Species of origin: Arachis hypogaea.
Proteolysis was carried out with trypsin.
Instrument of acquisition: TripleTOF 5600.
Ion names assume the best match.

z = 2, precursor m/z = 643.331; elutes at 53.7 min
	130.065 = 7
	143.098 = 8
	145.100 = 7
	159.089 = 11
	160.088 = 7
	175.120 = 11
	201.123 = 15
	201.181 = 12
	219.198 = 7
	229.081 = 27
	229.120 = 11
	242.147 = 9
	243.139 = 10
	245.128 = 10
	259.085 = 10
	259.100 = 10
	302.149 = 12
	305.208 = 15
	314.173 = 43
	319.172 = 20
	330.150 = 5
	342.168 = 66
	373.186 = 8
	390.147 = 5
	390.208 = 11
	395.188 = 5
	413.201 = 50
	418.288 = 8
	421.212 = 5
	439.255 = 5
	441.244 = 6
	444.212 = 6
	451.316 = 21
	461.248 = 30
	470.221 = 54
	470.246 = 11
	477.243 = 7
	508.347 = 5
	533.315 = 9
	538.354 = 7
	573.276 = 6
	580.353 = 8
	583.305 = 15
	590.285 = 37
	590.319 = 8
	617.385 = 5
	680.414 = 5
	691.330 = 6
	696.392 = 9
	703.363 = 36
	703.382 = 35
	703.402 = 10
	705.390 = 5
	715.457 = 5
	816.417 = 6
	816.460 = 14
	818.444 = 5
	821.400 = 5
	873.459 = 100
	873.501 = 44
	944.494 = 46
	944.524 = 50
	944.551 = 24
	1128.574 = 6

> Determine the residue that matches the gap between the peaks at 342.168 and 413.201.
The two peaks differ by 71.033; this matches alanine (A), residue mass 71.037.

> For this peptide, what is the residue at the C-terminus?
R (arginine).

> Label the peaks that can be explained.
* 175.120 = y1 +R
* 319.172 = y3 +GS
* 390.208 = y4 +A
* 461.248 = y5 +A
* 590.285 = y6 +E
* 703.382 = y7 +L
* 816.460 = y8 +L
* 944.524 = y10 +AG
* 229.081 = b2 +(+42.01)-AD
* 342.168 = b3 +I
* 413.201 = b4 +A
* 470.221 = b5 +G
* 583.305 = b6 +L
* 696.392 = b7 +L
* 245.128 = y2-NH3
* 302.149 = y3-NH3
* 373.186 = y4-NH3
* 444.212 = y5-NH3
* 395.188 = b4-H2O
* 314.173 = a3

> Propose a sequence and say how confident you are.
(+42.01)-ADIAGLLEAAGSR (prob. 99%)

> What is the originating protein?
non-specific serine/threonine protein kinase (Ahy_A08g040292, A0A445BYT9), residues 2 to 14 (not unique: other genes encoding it, 1).

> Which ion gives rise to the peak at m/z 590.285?
At m/z 590.285: y6, corresponding to the last 6 residues (EAAGSR), charge 1+.